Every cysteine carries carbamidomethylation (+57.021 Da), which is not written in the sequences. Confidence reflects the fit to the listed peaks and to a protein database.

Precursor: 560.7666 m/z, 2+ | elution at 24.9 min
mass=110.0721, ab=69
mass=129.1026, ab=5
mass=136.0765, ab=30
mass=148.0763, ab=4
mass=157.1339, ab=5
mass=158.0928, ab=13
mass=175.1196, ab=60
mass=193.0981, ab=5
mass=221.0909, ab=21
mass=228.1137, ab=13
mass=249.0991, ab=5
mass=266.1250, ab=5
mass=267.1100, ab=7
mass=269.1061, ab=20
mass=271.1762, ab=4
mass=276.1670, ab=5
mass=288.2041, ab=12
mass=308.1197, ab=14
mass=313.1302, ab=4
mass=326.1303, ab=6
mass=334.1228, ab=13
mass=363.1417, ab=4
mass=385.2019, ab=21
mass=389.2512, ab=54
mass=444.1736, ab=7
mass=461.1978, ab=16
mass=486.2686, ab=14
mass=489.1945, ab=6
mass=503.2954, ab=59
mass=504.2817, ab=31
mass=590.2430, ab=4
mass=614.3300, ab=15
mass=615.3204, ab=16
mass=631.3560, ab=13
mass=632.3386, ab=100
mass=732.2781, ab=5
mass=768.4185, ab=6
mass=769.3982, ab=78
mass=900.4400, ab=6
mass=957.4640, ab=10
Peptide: YGMHQN[+0.9840]TLR (0.95)
Chemical formula: C47H73N15O15S
Precursor mass error: +4.9 ppm
Intensity explained: 80%
Bonds covered: 8 of 8
Measured neutral mass: 1119.519 Da
Ion assignments: {"y5": 632.3386, "y6": 769.3982, "Imm-H": 110.0721, "y1": 175.1196, "y3": 389.2512, "y4": 504.2817, "Imm-Y": 136.0765, "y6^2": 385.2019, "b2": 221.0909, "int MH": 269.1061, "a4": 461.1978, "y5-NH3": 615.3204, "y5-H2O": 614.3300, "y4-H2O": 486.2686, "y1-NH3": 158.0928, "b3-H2O": 334.1228, "y2": 288.2041, "y8": 957.4640, "b4": 489.1945, "int GMH": 326.1303, "y7": 900.4400, "b6": 732.2781, "int HQ": 266.1250, "a2": 193.0981, "y2-NH3": 271.1762}

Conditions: The sample was prepared from Homo sapiens. The protein sample was treated with trypsin for digestion. Precursors were fragmented using HCD.